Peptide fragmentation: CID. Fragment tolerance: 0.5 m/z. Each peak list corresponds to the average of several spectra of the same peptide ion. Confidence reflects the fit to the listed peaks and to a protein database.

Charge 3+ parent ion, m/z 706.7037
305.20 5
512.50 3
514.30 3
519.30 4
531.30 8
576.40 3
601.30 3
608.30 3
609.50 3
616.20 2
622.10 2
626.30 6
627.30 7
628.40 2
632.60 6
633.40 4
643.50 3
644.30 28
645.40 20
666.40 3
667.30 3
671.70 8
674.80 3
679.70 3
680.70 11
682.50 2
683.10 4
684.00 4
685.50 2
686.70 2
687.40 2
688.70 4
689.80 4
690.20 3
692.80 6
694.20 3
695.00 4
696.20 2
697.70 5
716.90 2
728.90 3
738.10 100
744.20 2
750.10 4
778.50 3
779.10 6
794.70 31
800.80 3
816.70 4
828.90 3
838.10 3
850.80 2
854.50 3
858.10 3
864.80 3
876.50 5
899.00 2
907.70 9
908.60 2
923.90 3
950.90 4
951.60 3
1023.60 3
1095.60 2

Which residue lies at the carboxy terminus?
K, that is, lysine.

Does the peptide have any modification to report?
No reportable modification.

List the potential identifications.
SSENLLPILQFDELDVSAK
Confidence: 99%

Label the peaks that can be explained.
305.20 → y3
519.30 → y5
876.50 → y8
1023.60 → y9
576.40 → y10++
738.10 → y13++
794.70 → y14++
531.30 → b5
644.30 → b6
854.50 → b8
1095.60 → b10
907.70 → b16++
626.30 → b6-H2O
627.30 → b6-NH3
680.70 → y12-H2O++ or y12-NH3++
628.40 → b6-NH3 iso1

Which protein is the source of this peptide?
ATP-dependent RNA helicase dbp3 (dbp3, Q10202), residues 159 to 177.

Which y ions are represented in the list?
y3, y5, y8, y9, y10, y13 and y14.

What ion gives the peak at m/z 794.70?
mz=794.70; ion=y14++; description=the last 14 residues (LPILQFDELDVSAK), charge 2+